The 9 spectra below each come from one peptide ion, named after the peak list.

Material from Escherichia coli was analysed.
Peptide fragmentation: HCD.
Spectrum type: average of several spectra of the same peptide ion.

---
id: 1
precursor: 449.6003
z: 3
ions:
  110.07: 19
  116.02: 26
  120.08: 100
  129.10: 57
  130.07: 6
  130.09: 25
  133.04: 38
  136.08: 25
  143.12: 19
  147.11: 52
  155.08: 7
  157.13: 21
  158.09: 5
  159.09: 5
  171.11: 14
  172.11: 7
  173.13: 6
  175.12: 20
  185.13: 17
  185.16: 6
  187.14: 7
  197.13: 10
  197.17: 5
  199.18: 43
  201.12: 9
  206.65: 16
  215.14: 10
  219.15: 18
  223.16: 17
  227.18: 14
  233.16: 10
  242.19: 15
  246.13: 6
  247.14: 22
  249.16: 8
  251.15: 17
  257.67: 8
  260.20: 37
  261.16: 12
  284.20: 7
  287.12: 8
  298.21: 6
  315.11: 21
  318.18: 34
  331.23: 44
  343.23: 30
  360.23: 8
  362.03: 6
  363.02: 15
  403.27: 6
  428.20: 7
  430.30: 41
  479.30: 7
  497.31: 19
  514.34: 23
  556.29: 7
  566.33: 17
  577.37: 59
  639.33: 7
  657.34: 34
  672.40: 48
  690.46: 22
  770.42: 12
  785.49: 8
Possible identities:
* KLTPGC(+57.02)LFVALK, probability 0.99
Elemental formula: C63H107N15O15S; Explained intensity: 68%
Assigned peaks: {"immonium F": 120.08, "y1-H2O": 129.10, "y1-NH3": 130.09, "immonium C(cam)": 133.04, "int(VA-CO)": 143.12, "y1": 147.11, "int(PG)": 155.08, "int(AL-CO)": 157.13, "int(VA)": 171.11, "int(AL)": 185.13, "int(LT-CO)": 187.14, "int(LT-H2O)": 197.13, "int(LT)": 215.14, "int(FV-CO)": 219.15, "int(LF-CO)": 233.16, "b2": 242.19, "int(FV)": 247.14, "b5^2": 249.16, "y2": 260.20, "int(LF)": 261.16, "int(VAL)": 284.20, "int(PGC(+57.02))": 315.11, "int(FVA)": 318.18, "y3": 331.23, "b3": 343.23, "int(LFV)": 360.23, "int(PGC(+57.02)L)": 428.20, "y4": 430.30, "b5-H2O": 479.30, "b5": 497.31, "y5": 577.37, "b6-H2O": 639.33, "b6": 657.34, "y6": 690.46, "b7": 770.42}

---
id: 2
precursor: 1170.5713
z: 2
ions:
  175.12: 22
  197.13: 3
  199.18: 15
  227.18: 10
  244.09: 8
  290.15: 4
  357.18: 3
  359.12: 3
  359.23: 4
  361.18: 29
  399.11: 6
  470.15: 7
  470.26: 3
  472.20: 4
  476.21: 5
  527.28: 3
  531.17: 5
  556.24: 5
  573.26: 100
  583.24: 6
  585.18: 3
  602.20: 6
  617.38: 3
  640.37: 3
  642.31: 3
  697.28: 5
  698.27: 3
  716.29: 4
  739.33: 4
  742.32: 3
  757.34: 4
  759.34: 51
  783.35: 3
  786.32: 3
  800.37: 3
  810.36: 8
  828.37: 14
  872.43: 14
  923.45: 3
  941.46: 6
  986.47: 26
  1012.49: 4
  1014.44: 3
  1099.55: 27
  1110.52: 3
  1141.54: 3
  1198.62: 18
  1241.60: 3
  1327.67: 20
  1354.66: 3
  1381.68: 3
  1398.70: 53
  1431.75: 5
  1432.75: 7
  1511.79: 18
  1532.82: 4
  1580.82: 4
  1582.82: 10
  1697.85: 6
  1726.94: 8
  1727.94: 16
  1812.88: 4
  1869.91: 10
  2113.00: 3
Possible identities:
* LIDQ(+0.98)GDDAIAEVLNLWPDADR, probability 0.99
Elemental formula: C102H158N26O37; Explained intensity: 71%
Assigned peaks: {"y1": 175.12, "a2": 199.18, "b2": 227.18, "y2": 290.15, "int(GDDA)": 359.12, "y3": 361.18, "y4": 476.21, "y5-NH3": 556.24, "y5": 573.26, "y6-NH3": 742.32, "y6": 759.34, "y7": 872.43, "y8": 986.47, "y9": 1099.55, "y10": 1198.62, "b12": 1241.60, "y11": 1327.67, "y12-NH3": 1381.68, "y12": 1398.70, "y13": 1511.79, "y14": 1582.82, "y15": 1697.85, "y16": 1812.88, "y17": 1869.91}

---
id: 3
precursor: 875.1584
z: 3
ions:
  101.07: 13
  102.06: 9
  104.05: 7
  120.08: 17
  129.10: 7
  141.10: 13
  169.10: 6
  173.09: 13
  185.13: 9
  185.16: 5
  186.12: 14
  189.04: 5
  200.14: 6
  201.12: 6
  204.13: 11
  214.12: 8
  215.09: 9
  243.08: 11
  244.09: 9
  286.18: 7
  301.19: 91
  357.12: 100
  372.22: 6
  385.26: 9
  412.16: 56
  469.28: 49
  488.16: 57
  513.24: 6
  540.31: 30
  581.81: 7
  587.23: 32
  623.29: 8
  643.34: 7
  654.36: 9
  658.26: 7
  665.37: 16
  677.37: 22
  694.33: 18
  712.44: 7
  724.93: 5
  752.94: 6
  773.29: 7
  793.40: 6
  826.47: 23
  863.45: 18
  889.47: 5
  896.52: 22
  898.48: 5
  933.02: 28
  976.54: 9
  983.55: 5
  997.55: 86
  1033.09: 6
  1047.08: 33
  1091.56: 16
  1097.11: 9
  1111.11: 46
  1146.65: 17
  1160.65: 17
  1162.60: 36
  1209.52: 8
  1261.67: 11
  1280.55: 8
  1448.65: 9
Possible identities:
* LIDRPIRPLFPEGFVNEVQVIAT, probability 0.90
Elemental formula: C122H195N31O33; Explained intensity: 26%
Assigned peaks: {"immonium Q": 101.07, "y1-H2O": 102.06, "immonium F": 120.08, "y2-H2O": 173.09, "y3-H2O": 286.18, "b13^2": 752.94, "b14^2": 826.47, "b16^2": 933.02, "b17^2": 997.55, "b18^2": 1047.08, "b19^2": 1111.11, "b20^2": 1160.65}

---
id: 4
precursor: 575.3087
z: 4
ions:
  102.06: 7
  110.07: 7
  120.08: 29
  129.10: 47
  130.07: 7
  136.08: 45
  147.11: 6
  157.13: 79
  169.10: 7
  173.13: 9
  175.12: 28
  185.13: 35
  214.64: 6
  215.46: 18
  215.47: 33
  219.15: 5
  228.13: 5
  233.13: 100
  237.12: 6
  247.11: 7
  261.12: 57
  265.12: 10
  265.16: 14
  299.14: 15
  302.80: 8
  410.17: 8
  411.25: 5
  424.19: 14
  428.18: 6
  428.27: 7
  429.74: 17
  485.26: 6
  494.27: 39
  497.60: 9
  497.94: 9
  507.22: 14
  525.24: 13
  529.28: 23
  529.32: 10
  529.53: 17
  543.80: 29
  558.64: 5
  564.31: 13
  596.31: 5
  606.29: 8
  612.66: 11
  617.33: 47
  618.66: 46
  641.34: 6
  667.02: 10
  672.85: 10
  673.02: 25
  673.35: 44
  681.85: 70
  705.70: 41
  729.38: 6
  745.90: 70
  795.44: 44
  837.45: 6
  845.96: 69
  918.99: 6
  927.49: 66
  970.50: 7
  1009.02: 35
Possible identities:
* LAPYYTVKEFVESLETPRR, probability 0.99
Elemental formula: C106H164N26O31; Explained intensity: 82%
Assigned peaks: {"immonium E": 102.06, "immonium F": 120.08, "immonium Y": 136.08, "a2": 157.13, "int(AP)": 169.10, "y1": 175.12, "b2": 185.13, "y3^2": 214.64, "int(PY-CO)": 233.13, "int(YT-CO)": 237.12, "int(YT-H2O)": 247.11, "int(PY)": 261.12, "int(YT)": 265.12, "y4^2": 265.16, "int(YYT-H2O)": 410.17, "y3-NH3": 411.25, "int(PYY)": 424.19, "int(YYT)": 428.18, "y3": 428.27, "y7^2": 429.74, "y8-H2O^2": 485.26, "y8^2": 494.27, "y12^3": 497.60, "y12^3 isotope": 497.94, "int(PYYT)": 525.24, "y17^4": 529.28, "y4": 529.32, "y17^4 isotope": 529.53, "y9^2": 543.80, "y14^3": 564.31, "y10^2": 617.33, "y15^3": 618.66, "y5-NH3": 641.34, "y11-H2O^2": 672.85, "y16^3": 673.02, "y16^3 isotope": 673.35, "y11^2": 681.85, "y12^2": 745.90, "y13^2": 795.44, "y14-NH3^2": 837.45, "y14^2": 845.96, "y15^2": 927.49, "y8-NH3": 970.50, "y16^2": 1009.02}

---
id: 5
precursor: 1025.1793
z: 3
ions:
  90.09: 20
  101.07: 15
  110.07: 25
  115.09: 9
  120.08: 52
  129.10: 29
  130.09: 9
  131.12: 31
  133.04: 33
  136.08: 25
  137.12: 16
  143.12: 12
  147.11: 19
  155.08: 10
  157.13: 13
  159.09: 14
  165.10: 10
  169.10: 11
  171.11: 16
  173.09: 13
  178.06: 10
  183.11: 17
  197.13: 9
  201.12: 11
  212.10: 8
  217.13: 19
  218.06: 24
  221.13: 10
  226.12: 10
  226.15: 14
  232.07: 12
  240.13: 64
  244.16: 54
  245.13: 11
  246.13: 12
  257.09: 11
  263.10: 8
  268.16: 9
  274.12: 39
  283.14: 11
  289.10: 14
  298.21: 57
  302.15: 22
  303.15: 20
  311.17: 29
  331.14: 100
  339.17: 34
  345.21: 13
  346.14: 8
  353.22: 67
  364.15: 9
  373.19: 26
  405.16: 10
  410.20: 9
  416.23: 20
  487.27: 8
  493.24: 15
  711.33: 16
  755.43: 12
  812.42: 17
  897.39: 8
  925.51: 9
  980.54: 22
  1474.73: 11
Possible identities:
* LC(+57.02)GIAC(+57.02)PFGAIEFSGSRPLDIPANANTPK, probability 0.90
Elemental formula: C135H213N37O41S2; Explained intensity: 40%
Assigned peaks: {"immonium F": 120.08, "y1-H2O": 129.10, "y1-NH3": 130.09, "immonium C(cam)": 133.04, "y1": 147.11, "y4-H2O^2": 221.13, "y2-H2O": 226.15, "y2": 244.16, "a2": 246.13, "b2": 274.12, "int(PAN)": 283.14, "int(PFG)": 302.15, "a3": 303.15, "b3": 331.14, "y3": 345.21, "int(EFS-H2O)": 346.14, "int(EFS)": 364.15, "int(PFGA)": 373.19, "int(C(+57.02)PF)": 405.16, "y8": 812.42, "y9": 925.51}

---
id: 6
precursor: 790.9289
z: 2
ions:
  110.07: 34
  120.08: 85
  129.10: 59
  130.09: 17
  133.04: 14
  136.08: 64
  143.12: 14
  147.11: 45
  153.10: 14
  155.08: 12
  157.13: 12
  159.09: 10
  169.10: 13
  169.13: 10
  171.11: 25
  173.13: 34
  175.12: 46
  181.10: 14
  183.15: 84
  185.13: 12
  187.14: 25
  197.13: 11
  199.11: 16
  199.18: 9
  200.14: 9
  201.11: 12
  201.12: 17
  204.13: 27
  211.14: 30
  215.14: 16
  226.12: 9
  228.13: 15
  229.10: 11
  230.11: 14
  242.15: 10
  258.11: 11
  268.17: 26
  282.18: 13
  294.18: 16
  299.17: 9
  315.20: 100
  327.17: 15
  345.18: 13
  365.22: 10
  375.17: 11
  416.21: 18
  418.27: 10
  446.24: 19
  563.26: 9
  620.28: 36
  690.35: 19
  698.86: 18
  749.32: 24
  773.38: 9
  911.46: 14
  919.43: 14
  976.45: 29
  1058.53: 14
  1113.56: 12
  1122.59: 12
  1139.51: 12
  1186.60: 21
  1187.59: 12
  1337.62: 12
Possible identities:
* LAPIGAFGAM(+15.99)AFTIGK, probability 0.99
Elemental formula: C74H117N17O19S; Explained intensity: 31%
Assigned peaks: {"immonium F": 120.08, "y1-H2O": 129.10, "y1-NH3": 130.09, "y1": 147.11, "a2": 157.13, "b2": 185.13, "y2": 204.13, "int(IGA)": 242.15, "int(PIG)": 268.17, "b3": 282.18, "y4": 418.27, "y14-NH3^2": 690.35, "y14^2": 698.86, "y9": 911.46, "y10": 1058.53, "y12-CH4SO": 1122.59, "y12": 1186.60, "y12 isotope": 1187.59}

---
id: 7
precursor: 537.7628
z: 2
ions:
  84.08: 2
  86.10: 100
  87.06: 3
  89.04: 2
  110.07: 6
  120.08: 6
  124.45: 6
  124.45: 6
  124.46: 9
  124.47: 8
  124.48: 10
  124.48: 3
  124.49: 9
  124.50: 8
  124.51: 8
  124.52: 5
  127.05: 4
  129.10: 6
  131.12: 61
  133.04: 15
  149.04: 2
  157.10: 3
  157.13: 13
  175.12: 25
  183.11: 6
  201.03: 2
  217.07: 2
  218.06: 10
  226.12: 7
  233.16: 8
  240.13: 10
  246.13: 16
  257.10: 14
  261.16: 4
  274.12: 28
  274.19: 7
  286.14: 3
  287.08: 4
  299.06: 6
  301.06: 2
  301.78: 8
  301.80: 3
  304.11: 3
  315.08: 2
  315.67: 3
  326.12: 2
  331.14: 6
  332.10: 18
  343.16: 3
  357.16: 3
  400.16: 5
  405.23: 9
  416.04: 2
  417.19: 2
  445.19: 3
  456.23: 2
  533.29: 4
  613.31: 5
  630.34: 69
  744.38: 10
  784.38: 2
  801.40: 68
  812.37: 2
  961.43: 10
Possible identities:
* LC(+57.02)GNPQMVR, probability 0.99
Elemental formula: C43H75N15O13S2; Explained intensity: 61%
Assigned peaks: {"immonium L/I": 86.10, "immonium N": 87.06, "immonium C(cam)": 133.04, "y1": 175.12, "int(C(+57.02)G)": 218.06, "int(PQ)": 226.12, "a2": 246.13, "b2": 274.12, "y2": 274.19, "y5^2": 315.67, "b3": 331.14, "int(C(+57.02)GN)": 332.10, "int(PQM)": 357.16, "y3": 405.23, "a4": 417.19, "b4": 445.19, "int(PQMV)": 456.23, "y4": 533.29, "y5-NH3": 613.31, "y5": 630.34, "y6": 744.38, "y7-NH3": 784.38, "y7": 801.40, "y8": 961.43}

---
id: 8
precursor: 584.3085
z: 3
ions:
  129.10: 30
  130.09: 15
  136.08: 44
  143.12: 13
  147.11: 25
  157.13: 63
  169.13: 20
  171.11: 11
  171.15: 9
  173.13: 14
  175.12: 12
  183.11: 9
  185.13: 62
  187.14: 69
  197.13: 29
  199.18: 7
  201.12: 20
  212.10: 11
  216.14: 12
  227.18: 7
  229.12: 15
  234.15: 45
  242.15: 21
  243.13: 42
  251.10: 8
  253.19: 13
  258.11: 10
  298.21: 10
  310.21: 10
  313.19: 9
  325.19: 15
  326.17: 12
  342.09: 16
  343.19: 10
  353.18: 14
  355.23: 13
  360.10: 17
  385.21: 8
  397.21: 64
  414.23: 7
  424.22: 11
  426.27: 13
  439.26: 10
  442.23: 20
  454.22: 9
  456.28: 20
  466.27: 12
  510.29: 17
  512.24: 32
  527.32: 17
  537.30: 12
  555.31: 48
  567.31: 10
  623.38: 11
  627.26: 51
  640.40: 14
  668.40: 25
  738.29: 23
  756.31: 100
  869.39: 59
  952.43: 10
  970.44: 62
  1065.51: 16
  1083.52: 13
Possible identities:
* LALEAGLLTLEDDYSK, probability 0.99
Elemental formula: C78H127N17O28; Explained intensity: 70%
Assigned peaks: {"y1-H2O": 129.10, "y1-NH3": 130.09, "immonium Y": 136.08, "int(GL-CO)": 143.12, "y1": 147.11, "a2": 157.13, "int(GL)": 171.11, "b2": 185.13, "int(LL-CO)": 199.18, "y2-H2O": 216.14, "int(LL)": 227.18, "y2": 234.15, "int(AGL)": 242.15, "int(LE)": 243.13, "int(YS)": 251.10, "int(EAG)": 258.11, "b3": 298.21, "int(EDD-H2O)": 342.09, "int(AGLL)": 355.23, "int(EDD)": 360.10, "int(ALEA)": 385.21, "y3": 397.21, "y4": 512.24, "a6": 527.32, "b6-H2O": 537.30, "b6": 555.31, "y5": 627.26, "a7": 640.40, "b7": 668.40, "y6-H2O": 738.29, "y6": 756.31, "y7": 869.39, "y8-H2O": 952.43, "y8": 970.44, "y9-H2O": 1065.51, "y9": 1083.52}

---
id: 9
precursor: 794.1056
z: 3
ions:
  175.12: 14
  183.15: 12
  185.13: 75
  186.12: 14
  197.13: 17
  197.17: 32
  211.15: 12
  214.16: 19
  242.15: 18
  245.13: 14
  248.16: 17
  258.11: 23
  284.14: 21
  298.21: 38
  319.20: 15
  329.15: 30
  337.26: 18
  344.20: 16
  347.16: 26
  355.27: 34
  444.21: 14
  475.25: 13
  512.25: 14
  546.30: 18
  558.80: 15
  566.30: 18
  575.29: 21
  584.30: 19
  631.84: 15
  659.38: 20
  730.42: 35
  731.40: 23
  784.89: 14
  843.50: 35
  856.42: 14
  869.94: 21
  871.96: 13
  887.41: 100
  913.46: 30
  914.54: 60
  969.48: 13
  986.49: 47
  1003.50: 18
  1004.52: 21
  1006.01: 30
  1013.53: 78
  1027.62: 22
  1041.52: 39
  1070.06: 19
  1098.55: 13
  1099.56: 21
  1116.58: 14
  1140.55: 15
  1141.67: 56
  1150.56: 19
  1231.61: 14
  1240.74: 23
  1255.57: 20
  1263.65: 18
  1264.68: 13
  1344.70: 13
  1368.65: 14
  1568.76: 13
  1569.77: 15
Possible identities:
* KLLPWIDGLLDAGEKHFAATGK, probability 0.90
Elemental formula: C111H174N28O30; Explained intensity: 24%
Assigned peaks: {"y2-H2O": 186.12, "int(AGE)": 258.11, "b3-H2O": 337.26, "b3": 355.27, "int(PWID)": 512.25, "y11^2": 558.80, "b12-H2O^2": 659.38, "y7": 731.40, "y17^2": 871.96, "y19-H2O^2": 1004.52, "y19^2": 1013.53, "y20^2": 1070.06, "y11-H2O": 1098.55, "y11-NH3": 1099.56, "y11": 1116.58, "y12": 1231.61, "y13": 1344.70}